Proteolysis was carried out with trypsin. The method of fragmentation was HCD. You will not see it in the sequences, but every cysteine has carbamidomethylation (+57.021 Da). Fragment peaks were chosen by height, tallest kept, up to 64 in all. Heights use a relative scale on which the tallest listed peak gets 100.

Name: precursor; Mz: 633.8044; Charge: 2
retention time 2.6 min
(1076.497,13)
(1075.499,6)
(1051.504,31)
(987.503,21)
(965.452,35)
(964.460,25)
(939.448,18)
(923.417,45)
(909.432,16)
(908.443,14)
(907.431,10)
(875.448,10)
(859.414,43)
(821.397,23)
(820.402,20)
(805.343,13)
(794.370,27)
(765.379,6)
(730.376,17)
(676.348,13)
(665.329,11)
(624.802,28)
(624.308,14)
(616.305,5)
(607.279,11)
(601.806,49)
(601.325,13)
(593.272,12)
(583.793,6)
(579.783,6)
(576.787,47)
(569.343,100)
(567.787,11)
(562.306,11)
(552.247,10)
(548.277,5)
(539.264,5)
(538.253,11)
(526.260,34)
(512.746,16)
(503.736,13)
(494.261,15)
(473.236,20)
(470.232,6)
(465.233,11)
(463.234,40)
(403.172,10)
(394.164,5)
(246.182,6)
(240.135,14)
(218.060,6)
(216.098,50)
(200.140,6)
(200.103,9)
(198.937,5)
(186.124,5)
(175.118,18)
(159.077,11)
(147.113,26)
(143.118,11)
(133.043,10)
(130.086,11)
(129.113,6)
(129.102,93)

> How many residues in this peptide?
Residues: 10.

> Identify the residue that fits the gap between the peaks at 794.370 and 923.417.
Observed 129.047, residue mass 129.043, matched to glutamate (E).

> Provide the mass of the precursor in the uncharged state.
It is 1265.594 Da, since (m/z − 1.00728) × 2 gives that value.

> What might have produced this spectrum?
SQKEELETM(+15.99)R
Certainty: near certain, 99%

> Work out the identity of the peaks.
y1+ at 175.118, y4+ at 552.247, y5+ at 665.329, y6+ at 794.370, y7+ at 923.417, y8+ at 1051.504, y8++ at 526.260, b2+ at 216.098, b4+ at 473.236, y6-CH4SO+ at 730.376, y7-CH4SO+ at 859.414, y8-CH4SO++ at 494.261, parent-CH4SO++ at 601.806, parent-H2O++ at 624.802, immonium R at 129.113
Probable second peptide in the scan: CGGKDQSAQGSGSNVGCVK (3+, m/z 632.62): y1+ at 147.113, b2+ at 218.060, y2+ at 246.182, y4+ at 463.234, y5+ at 562.306, y6+ at 676.348, y8+ at 820.402, y9+ at 907.431